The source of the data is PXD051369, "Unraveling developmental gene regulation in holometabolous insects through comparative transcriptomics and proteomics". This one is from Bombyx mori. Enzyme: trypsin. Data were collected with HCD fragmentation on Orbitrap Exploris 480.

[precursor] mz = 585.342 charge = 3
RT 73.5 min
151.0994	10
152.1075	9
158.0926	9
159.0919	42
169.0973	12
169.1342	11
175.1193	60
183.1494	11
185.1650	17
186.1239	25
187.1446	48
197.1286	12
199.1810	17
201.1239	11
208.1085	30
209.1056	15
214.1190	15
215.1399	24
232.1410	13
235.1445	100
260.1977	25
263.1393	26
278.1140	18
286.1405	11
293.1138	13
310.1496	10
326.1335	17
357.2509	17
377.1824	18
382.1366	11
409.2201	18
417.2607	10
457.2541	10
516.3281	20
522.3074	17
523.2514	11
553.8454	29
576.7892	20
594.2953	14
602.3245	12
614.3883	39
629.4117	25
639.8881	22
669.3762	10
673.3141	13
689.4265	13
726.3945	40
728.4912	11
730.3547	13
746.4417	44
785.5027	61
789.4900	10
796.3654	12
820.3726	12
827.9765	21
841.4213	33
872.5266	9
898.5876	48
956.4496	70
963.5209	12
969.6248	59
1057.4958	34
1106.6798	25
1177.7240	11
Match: VYNVTAHALGVIVNKR
Conf.: 99%
Mods: none
Calculated mass: 1752.9999 Da
Matched intensity: 53%
Protein match: Large ribosomal subunit protein eL21 (RpL21, Q5UAR8)
Species: Bombyx mori
Precursor neutral mass: 1753.004 Da
Residues the ladder does not order: none
Fragment matches:
151.0994	10 ?
152.1075	9 ?
158.0926	9 y1-NH3
159.0919	42 ?
169.0973	12 ?
169.1342	11 ?
175.1193	60 y1
183.1494	11 ?
185.1650	17 ?
186.1239	25 internal NV-CO
187.1446	48 ?
197.1286	12 ?
199.1810	17 ?
201.1239	11 internal VT
208.1085	30 ?
209.1056	15 internal AH
214.1190	15 internal NV
215.1399	24 ?
232.1410	13 ?
235.1445	100 a2
260.1977	25 ?
263.1393	26 b2
278.1140	18 internal YN
286.1405	11 ?
293.1138	13 ?
310.1496	10 internal TAH
326.1335	17 ?
357.2509	17 ?
377.1824	18 b3
382.1366	11 ?
409.2201	18 internal VTAH
417.2607	10 y3
457.2541	10 ?
516.3281	20 y4
522.3074	17 ?
523.2514	11 ?
553.8454	29 y10^2
576.7892	20 ?
594.2953	14 ?
602.3245	12 ?
614.3883	39 ?
629.4117	25 y5
639.8881	22 y12^2
669.3762	10 b13^2
673.3141	13 ?
689.4265	13 y13^2
726.3945	40 b14^2
728.4912	11 y6
730.3547	13 ?
746.4417	44 y14^2
785.5027	61 y7
789.4900	10 ?
796.3654	12 ?
820.3726	12 ?
827.9765	21 y15^2
841.4213	33 ?
872.5266	9 ?
898.5876	48 y8
956.4496	70 ?
963.5209	12 ?
969.6248	59 y9
1057.4958	34 ?
1106.6798	25 y10
1177.7240	11 y11